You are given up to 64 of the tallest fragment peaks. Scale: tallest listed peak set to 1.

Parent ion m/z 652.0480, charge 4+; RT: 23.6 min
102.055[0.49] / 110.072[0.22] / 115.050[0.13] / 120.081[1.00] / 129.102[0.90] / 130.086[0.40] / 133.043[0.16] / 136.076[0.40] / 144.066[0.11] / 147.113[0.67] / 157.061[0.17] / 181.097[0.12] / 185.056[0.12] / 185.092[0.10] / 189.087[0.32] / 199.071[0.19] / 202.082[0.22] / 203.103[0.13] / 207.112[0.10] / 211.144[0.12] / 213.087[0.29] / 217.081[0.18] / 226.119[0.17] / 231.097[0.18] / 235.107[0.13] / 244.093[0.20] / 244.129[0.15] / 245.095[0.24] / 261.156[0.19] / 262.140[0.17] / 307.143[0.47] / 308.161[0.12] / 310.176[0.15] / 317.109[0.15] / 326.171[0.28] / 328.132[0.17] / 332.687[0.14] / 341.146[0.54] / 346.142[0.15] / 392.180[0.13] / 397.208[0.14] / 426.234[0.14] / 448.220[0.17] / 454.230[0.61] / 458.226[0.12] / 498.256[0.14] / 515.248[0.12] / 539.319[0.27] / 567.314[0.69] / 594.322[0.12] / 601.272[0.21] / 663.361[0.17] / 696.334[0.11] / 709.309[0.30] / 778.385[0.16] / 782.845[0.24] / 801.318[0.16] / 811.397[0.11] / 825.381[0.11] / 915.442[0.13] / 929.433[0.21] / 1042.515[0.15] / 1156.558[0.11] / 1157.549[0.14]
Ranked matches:
- LPDQLPM(+15.99)TEFSEGDNHDRTVC(+57.02)K [99%]
Mods: oxidation on M7 and carbamidomethylation on C21 | Formula: C108H169N31O40S2 | Precursor error: +1.7 ppm | Backbone bonds with an ion: 14 of 21 | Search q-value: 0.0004 | Measured neutral mass: 2604.163 Da | Residues the ladder does not order: L1-P2, P6-M7, T8-E9, S11-E12, G13-D14, R18-V20
Annotated peaks:
* 102.06 = immonium E
* 110.07 = immonium H
* 120.08 = immonium F
* 129.10 = y1-H2O
* 130.09 = y1-NH3
* 133.04 = immonium C(cam)
* 147.11 = y1
* 185.09 = internal PD-CO
* 189.09 = internal SE-CO
* 199.07 = internal SE-H2O
* 203.10 = internal TE-CO
* 207.11 = internal FS-CO
* 211.14 = b2
* 213.09 = internal PD
* 217.08 = internal SE
* 231.10 = internal TE
* 235.11 = internal FS
* 244.09 = internal DQ
* 245.10 = internal PM(+15.99)
* 307.14 = y2
* 308.16 = b3-H2O
* 326.17 = b3
* 328.13 = internal PM(+15.99)T-H2O
* 341.15 = internal PDQ
* 346.14 = internal PM(+15.99)T
* 426.23 = a4
* 454.23 = b4
* 458.23 = y7^2
* 515.25 = y8^2
* 539.32 = a5
* 567.31 = b5
* 601.27 = y10^2
* 663.36 = y5
* 709.31 = y12^2
* 778.39 = y6
* 782.85 = y13^2
* 811.40 = b7
* 915.44 = y7

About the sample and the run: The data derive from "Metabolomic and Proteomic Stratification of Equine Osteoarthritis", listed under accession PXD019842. Taxonomy: Equus caballus. Synovial fluid treated with hyaluronidase and filtered; native or ProteoMiner-depleted; trypsin (plus Lys-C for depleted) digestion; nanoLC Q Exactive, 60, 90 or 120 min gradients. Cleaved with trypsin. The measurements were made on Q Exactive.